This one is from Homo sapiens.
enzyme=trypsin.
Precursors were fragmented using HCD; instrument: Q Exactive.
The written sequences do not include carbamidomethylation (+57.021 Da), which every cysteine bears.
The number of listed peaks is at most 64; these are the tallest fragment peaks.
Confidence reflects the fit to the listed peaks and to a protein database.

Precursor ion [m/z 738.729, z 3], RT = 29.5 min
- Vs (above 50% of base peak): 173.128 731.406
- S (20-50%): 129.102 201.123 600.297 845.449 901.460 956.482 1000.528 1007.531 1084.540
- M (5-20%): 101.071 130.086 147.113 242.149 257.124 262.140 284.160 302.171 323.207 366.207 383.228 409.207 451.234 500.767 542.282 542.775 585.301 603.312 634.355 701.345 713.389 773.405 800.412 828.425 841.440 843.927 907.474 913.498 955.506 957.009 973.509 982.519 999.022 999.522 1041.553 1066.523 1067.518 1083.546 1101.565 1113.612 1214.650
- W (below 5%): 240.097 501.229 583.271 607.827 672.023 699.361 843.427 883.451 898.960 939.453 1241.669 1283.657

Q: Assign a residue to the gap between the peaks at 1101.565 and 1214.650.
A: A residue mass of 113.084, that of leucine or isoleucine (L/I), matches the observed gap of 113.085.

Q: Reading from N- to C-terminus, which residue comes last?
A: Lysine (K).

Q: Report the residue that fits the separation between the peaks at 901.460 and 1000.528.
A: The peaks are 99.068 apart, matching valine (V) with residue mass 99.068.

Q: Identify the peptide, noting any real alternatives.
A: TVTVKEDQVLQQNPPKFDK [firm]

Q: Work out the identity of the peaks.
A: 101.07 is imm. Q | 129.10 is y1-H2O+ | 130.09 is y1-NH3+ | 147.11 is y1+ | 173.13 is a2+ | 201.12 is b2+ | 242.15 is internal LQ | 257.12 is internal QQ | 262.14 is y2+ | 284.16 is b3-H2O+ | 302.17 is b3+ | 323.21 is internal PPK | 366.21 is y6++ | 383.23 is b4-H2O+ | 409.21 is y3+ | 451.23 is b8++ | 500.77 is b9++ | 501.23 is internal KEDQ | 542.28 is y9-H2O++ | 542.78 is y9-NH3++ | 585.30 is internal PPKFD | 607.83 is y10++ | 634.36 is y5+ | 672.02 is y17+++ | 713.39 is y6-H2O+ | 731.41 is y6+ | 773.41 is b7+ | 828.43 is y7-NH3+ | 843.43 is y14++ | 843.93 is y14++ isotope | 845.45 is y7+ | 883.45 is b8-H2O+ | 898.96 is y15-NH3++ | 901.46 is b8+ | 907.47 is y15++ | 955.51 is y8-H2O+ | 956.48 is y8-NH3+ | 957.01 is y16++ | 973.51 is y8+ | 982.52 is b9-H2O+ | 999.02 is y17-NH3++ | 999.52 is y17-NH3++ isotope | 1000.53 is b9+ | 1007.53 is y17++ | 1083.55 is y9-H2O+ | 1084.54 is y9-NH3+ | 1101.57 is y9+ | 1113.61 is b10+ | 1214.65 is y10+ | 1241.67 is b11+